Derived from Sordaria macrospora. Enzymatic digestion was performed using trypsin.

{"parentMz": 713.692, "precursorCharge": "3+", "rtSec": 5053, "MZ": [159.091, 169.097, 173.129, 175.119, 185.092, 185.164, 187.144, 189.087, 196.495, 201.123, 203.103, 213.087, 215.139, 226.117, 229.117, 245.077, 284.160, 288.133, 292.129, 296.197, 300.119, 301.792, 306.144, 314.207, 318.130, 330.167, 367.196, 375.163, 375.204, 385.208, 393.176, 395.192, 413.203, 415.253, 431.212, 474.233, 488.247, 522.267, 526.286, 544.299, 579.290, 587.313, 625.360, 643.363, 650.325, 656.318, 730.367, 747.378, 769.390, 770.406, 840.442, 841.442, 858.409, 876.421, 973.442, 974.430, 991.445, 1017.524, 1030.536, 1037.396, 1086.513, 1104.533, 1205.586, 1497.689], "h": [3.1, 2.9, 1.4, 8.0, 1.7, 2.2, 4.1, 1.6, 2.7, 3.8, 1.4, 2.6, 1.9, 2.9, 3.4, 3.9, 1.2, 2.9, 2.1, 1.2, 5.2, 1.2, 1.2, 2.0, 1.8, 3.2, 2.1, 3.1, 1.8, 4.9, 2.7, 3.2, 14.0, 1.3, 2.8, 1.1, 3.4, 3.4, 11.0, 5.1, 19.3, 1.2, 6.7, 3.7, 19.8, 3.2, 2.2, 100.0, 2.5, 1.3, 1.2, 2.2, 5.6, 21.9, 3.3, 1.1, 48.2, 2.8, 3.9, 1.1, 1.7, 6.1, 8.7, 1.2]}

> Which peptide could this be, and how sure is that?
- ETSLLVSGFTIDEPAGFAER, probability 0.99

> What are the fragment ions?
internal PA (169.097) | internal SL-CO (173.129) | y1 (175.119) | internal TI-CO (187.144) | internal TS (189.087) | internal SL (201.123) | a2 (203.103) | b2-H2O (213.087) | internal TI (215.139) | internal PAG (226.117) | internal ID (229.117) | internal DE (245.077) | internal GFT-H2O (288.133) | internal SGF (292.129) | internal SLL-H2O (296.197) | b3-H2O (300.119) | internal GFT (306.144) | internal SLL (314.207) | b3 (318.130) | internal TID (330.167) | internal SGFT (393.176) | b4-H2O (413.203) | internal TSLL (415.253) | b4 (431.212) | y4 (522.267) | b5-H2O (526.286) | b5 (544.299) | y5 (579.290) | b6-H2O (625.360) | b6 (643.363) | y6 (650.325) | y7 (747.378) | y8-H2O (858.409) | y8 (876.421) | y9-H2O (973.442) | y9-NH3 (974.430) | y9 (991.445) | b10-H2O (1017.524) | y10-H2O (1086.513) | y10 (1104.533) | y11 (1205.586)

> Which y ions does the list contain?
y1, y4, y5, y6, y7, y8, y9, y10 and y11.